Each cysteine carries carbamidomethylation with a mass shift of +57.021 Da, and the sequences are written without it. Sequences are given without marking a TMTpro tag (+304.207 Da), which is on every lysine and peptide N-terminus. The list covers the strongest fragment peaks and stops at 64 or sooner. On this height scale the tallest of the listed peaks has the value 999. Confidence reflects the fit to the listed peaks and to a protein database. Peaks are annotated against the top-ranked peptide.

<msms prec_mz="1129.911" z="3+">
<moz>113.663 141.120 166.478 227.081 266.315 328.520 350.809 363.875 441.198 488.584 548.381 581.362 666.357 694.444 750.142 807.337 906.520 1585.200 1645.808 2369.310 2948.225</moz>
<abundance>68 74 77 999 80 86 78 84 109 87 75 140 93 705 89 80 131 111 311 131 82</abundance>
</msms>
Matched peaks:
internal PDVE	441.198
b2+	581.362
y6+	666.357
b3+	694.444
b5+	906.520
Putative peptide: YLLPDVETM(+15.99)FLTPSDQYQFISGTFVR
How sure: 60%
Lower-ranked matches: none of these (40%)

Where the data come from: Protease for the digest: trypsin. Spectra from Orbitrap Exploris 480. Note that fragments of known charge are reported as if singly charged.